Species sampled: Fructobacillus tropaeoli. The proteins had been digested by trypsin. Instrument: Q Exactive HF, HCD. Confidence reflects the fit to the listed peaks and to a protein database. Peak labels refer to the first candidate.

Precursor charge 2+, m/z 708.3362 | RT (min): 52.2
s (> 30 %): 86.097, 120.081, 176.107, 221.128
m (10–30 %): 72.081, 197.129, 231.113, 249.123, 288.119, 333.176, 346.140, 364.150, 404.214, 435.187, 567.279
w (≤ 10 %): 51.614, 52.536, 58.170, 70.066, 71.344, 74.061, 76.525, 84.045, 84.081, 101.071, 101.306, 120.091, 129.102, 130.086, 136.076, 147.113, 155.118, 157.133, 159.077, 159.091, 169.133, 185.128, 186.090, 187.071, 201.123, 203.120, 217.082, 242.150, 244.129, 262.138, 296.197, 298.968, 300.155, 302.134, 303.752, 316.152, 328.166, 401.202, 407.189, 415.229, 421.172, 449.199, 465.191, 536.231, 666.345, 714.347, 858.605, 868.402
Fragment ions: 72.081 [imm V] | 74.061 [imm T] | 84.081 [imm K-NH3] | 86.097 [imm L/I] | 120.081 [imm F] | 129.102 [y1-H2O] | 130.086 [y1-NH3] | 136.076 [imm Y] | 147.113 [y1] | 157.133 [internal AI-CO] | 159.077 [internal DA-CO] | 185.128 [internal AI] | 187.071 [internal DA] | 201.123 [internal IS] | 217.082 [internal TD] | 221.128 [a2] | 231.113 [b2-H2O] | 244.129 [y2-H2O] | 249.123 [b2] | 262.138 [y2] | 288.119 [internal TDA] | 300.155 [internal DAI] | 302.134 [internal SDV] | 316.152 [y3-NH3] | 333.176 [y3] | 346.140 [b3-H2O] | 364.150 [b3] | 401.202 [internal TDAI] | 404.214 [y4] | 407.189 [a4] | 421.172 [internal YAAD] | 435.187 [b4] | 567.279 [y5] | 666.345 [y6] | 868.402 [y8]
Rank 1: FTDAISDVYAADK
How sure: 0.99
Modifications: none
Calculated mass: 1414.6616 Da
Precursor error: -2.7 ppm
Source protein: Glucose-6-phosphate 1-dehydrogenase (zwf, A0ABN9YYD4)
Location: 442-454
Protein's organism: Fructobacillus tropaeoli
Measured neutral mass: 1414.658 Da